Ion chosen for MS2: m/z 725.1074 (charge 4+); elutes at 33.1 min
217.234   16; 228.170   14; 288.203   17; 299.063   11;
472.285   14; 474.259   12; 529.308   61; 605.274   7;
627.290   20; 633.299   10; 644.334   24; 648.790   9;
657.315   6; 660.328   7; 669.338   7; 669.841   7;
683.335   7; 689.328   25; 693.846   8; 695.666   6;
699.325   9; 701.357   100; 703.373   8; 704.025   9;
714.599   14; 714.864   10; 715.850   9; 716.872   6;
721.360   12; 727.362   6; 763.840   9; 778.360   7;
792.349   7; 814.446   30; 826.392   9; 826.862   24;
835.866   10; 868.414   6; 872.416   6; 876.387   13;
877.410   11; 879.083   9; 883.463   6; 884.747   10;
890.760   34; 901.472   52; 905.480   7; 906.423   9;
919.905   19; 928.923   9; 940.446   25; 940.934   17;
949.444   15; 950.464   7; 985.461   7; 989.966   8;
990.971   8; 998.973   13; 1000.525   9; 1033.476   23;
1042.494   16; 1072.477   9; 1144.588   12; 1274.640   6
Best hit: VKPHFRSSSGSEHSTEGSVSLGDGPLSR
How sure: strong, 90%
Elemental formula: C121H193N39O44
Monoisotopic mass: 2896.4064 Da
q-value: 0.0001
Protein match: La-related protein 4 (Larp4, Q8BWW4)
Protein's organism: Mus musculus
Neutral mass: 2896.400 Da
Residues whose order the peaks leave open: V1-K2, P3-E16, G17-S18, P25-R28
Interpreted peaks: 228.170 b_2, 472.285 y_4, 529.308 y_5, 633.299 b_18^3+, 644.334 y_6, 683.335 y_7-H2O, 701.357 y_7, 814.446 y_8, 868.414 b_16-H2O^2+, 877.410 b_16^2+, 883.463 y_9-H2O, 890.760 y_26^3+, 901.472 y_9, 940.446 b_18-H2O^2+, 940.934 b_18-NH3^2+, 949.444 b_18^2+, 989.966 b_19-H2O^2+, 998.973 b_19^2+, 1000.525 y_10, 1033.476 b_20-H2O^2+, 1042.494 b_20^2+, 1144.588 y_12

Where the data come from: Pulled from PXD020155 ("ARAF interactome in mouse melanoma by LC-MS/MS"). The sample comes from Mus musculus. Sample details: strain: NRAS-mutated mouse melanoma cells; material: cultured melanoma cells; medium: HAM F-12 with 10% fetal bovine serum; extract: anti-ARAF immunoprecipitation, on-bead tryptic digest. The peptides result from digestion with trypsin. Instrument and fragmentation method: Q Exactive HF-X, HCD.